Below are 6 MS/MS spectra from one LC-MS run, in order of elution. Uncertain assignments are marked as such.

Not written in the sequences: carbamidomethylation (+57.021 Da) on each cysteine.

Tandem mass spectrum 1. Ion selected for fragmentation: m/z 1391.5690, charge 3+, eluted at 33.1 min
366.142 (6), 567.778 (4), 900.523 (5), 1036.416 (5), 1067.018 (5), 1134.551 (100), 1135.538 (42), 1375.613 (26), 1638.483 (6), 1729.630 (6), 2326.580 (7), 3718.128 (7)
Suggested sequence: no confident match
Neutral mass: 4171.685 Da

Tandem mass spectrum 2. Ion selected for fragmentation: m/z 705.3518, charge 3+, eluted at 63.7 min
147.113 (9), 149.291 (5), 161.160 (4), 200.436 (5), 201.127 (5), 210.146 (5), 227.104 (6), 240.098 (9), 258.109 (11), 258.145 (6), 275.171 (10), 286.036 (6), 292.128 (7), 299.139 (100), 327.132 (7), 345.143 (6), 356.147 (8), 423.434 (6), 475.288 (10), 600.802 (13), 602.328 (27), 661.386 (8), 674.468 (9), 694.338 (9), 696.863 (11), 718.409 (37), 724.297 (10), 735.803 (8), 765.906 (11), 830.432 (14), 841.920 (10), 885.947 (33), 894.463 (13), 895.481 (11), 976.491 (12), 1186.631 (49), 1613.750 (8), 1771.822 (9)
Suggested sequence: YYQESEKPEELGSVTVQK, 99%
Error: +5.7 ppm
Intensity explained: 67%
Bonds covered: 9 of 17
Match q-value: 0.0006
Protein: Mitochondrial carrier homolog 2 (Mtch2, Q791V5)
Neutral mass: 2113.034 Da
Fragment annotation:
147.113 9 y1
149.291 5 ?
161.160 4 ?
200.436 5 ?
201.127 5 ?
210.146 5 ?
227.104 6 int. PE
240.098 9 int. QE-H2O
258.109 11 int. QE
258.145 6 y2-NH3
275.171 10 y2
286.036 6 ?
292.128 7 int. YQ
299.139 100 a2
327.132 7 b2
345.143 6 int. QES
356.147 8 int. PEE
423.434 6 ?
475.288 10 y4
600.802 13 ?
602.328 27 ?
661.386 8 y6
674.468 9 ?
694.338 9 ?
696.863 11 ?
718.409 37 y7
724.297 10 ?
735.803 8 ?
765.906 11 y14++
830.432 14 y15++
841.920 10 ?
885.947 33 y16-NH3++
894.463 13 y16++
895.481 11 ?
976.491 12 ?
1186.631 49 y11
1613.750 8 ?
1771.822 9 ?

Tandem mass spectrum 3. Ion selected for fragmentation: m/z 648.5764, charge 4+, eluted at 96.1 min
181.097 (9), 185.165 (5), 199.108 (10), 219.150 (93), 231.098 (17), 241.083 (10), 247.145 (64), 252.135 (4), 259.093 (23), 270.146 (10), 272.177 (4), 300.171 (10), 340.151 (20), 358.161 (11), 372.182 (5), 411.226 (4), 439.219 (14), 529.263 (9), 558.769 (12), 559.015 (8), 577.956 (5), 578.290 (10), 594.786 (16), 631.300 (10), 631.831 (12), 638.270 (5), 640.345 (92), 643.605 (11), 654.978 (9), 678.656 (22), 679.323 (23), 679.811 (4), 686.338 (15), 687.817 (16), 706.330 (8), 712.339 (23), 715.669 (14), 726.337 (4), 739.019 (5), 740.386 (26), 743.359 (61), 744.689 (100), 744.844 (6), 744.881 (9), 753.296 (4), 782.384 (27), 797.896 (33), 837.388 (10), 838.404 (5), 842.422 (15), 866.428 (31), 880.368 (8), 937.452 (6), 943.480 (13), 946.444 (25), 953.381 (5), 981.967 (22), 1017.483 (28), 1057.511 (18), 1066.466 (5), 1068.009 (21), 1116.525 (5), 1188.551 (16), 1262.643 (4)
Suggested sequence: FVLPTAACHDAEPPTRYETLFR, 90%
Error: +4.9 ppm
Intensity explained: 65%
Bonds covered: 10 of 21
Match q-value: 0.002
Protein: Mitochondrial adenyl nucleotide antiporter SLC25A24 (Slc25a24, Q8BMD8)
Neutral mass: 2590.276 Da
Fragment annotation:
181.097 9 int. PT-H2O
185.165 5 ?
199.108 10 int. PT
219.150 93 a2
231.098 17 int. ET
241.083 10 ?
247.145 64 b2
252.135 4 int. PTA-H2O
259.093 23 ?
270.146 10 int. PTA
272.177 4 ?
300.171 10 ?
340.151 20 ?
358.161 11 ?
372.182 5 ?
411.226 4 ?
439.219 14 ?
529.263 9 ?
558.769 12 y19++++
559.015 8 y19++++ 13C
577.956 5 y14+++
578.290 10 y14+++ 13C
594.786 16 ?
631.300 10 y15+++
631.831 12 y10-NH3++
638.270 5 int. PTAACH
640.345 92 y10++
643.605 11 ?
654.978 9 y16+++
678.656 22 y17+++
679.323 23 ?
679.811 4 ?
686.338 15 ?
687.817 16 ?
706.330 8 ?
712.339 23 y18+++
715.669 14 ?
726.337 4 ?
739.019 5 ?
740.386 26 y12++
743.359 61 ?
744.689 100 y19+++
744.844 6 ?
744.881 9 ?
753.296 4 ?
782.384 27 y20+++
797.896 33 y13++
837.388 10 ?
838.404 5 ?
842.422 15 b8-H2O
866.428 31 y14++
880.368 8 ?
937.452 6 ?
943.480 13 ?
946.444 25 y15++
953.381 5 ?
981.967 22 y16++
1017.483 28 y17++
1057.511 18 ?
1066.466 5 ?
1068.009 21 y18++
1116.525 5 y19++
1188.551 16 ?
1262.643 4 ?

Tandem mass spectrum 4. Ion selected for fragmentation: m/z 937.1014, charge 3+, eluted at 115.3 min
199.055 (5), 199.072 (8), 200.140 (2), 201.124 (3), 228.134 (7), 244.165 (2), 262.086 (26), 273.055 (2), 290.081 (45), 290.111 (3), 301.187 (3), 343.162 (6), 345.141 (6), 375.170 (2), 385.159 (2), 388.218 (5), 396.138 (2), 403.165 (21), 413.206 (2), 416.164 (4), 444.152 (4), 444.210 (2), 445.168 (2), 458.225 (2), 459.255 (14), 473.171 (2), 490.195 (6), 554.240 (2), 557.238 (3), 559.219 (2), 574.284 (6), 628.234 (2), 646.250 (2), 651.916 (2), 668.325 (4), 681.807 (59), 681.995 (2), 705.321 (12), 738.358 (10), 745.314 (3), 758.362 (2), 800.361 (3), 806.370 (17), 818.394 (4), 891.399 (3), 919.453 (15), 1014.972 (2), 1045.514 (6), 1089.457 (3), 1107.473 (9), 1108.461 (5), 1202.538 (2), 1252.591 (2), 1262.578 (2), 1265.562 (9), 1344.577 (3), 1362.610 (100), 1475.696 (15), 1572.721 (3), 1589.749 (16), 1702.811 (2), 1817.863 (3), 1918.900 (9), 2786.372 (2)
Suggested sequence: no reliable match
Neutral mass: 2808.282 Da

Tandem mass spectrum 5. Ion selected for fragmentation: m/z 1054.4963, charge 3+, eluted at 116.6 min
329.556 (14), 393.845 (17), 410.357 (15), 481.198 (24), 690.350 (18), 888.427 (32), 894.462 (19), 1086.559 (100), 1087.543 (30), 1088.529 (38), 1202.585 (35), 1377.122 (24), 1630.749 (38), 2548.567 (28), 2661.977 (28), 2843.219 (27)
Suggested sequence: STYEEFVEGTGSLEEDTSLPEGLKDWNK selected as M+1, 60%
Neutral mass: 3160.467 Da (M+1 peak)
Fragment annotation:
329.556 14 ?
393.845 17 ?
410.357 15 ?
481.198 24 b4
690.350 18 y5
888.427 32 ?
894.462 19 ?
1086.559 100 y9
1087.543 30 ?
1088.529 38 y20++
1202.585 35 y22++
1377.122 24 ?
1630.749 38 ?
2548.567 28 ?
2661.977 28 ?
2843.219 27 ?

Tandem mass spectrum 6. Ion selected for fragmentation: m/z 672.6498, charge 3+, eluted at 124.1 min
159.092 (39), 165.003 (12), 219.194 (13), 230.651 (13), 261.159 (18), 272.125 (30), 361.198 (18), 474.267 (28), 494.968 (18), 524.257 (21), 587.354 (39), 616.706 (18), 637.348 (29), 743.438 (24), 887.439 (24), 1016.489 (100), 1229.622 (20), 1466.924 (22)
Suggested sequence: LQQDDNWVESYLYWR selected as M+1, 75% or LQQDDN(deam)WVESYLYWR, 10%
Protein: Motile sperm domain-containing protein 2 (Mospd2, Q9CWP6)
Neutral mass: 2014.928 Da (M+1 peak)
Fragment annotation for the first candidate:
159.092 39 Imm-W
165.003 12 ?
219.194 13 ?
230.651 13 ?
261.159 18 ?
272.125 30 ?
361.198 18 y2
474.267 28 ?
494.968 18 ?
524.257 21 y3
587.354 39 ?
616.706 18 ?
637.348 29 y4
743.438 24 ?
887.439 24 y6
1016.489 100 y7
1229.622 20 ?
1466.924 22 ?

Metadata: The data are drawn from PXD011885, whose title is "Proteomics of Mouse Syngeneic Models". The specimen is from Mus musculus. Sample details: strain: RENCA; tumor type: renal cancer; extract: membrane-enriched fraction. Digest: trypsin. How were the spectra acquired? On Q Exactive, using HCD.